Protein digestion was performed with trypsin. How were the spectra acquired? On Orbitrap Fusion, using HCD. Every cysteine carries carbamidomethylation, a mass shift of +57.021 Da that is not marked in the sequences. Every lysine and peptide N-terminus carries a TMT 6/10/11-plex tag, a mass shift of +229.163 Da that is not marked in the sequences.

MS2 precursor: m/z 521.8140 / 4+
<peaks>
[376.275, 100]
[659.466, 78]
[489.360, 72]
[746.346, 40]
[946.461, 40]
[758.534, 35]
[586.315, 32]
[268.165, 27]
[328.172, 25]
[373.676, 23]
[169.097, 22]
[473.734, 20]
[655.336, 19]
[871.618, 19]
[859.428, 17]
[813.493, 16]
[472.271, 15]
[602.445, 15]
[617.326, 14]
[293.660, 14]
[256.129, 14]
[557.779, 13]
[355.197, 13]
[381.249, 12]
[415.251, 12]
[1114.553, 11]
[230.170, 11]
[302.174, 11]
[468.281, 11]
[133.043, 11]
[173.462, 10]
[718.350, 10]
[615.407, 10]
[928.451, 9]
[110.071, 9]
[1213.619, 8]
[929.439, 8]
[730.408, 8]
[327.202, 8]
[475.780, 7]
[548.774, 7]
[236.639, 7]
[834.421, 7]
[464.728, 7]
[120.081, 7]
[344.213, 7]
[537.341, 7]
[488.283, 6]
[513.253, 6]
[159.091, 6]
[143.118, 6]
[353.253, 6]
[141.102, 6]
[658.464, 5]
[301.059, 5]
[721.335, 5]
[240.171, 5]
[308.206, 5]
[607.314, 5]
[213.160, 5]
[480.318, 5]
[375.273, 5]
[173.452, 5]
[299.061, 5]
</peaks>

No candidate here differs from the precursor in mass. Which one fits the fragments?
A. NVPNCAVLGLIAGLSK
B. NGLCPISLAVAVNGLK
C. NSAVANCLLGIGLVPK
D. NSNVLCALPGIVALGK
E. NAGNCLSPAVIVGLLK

Answer: E

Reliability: firm, 99%
Assignments: 376.28 y1, 489.36 y2, 602.45 y3, 659.47 y4, 758.53 y5, 871.62 y6, 344.21 b1, 415.25 b2, 472.27 b3, 586.32 b4, 746.35 b5, 859.43 b6, 946.46 b7, 1114.55 b9, 1213.62 b10, 928.45 b7-18, 929.44 b7-17, 718.35 a5, 141.10 int. PA-28, 169.10 int. PA, 213.16 int. VI, 256.13 int. SPA, 268.17 int. PAV, 355.20 int. SPAV, 381.25 int. PAVI, 480.32 int. PAVIV, 537.34 int. PAVIVG, 133.04 imm(C(cam)), 230.17 tag ion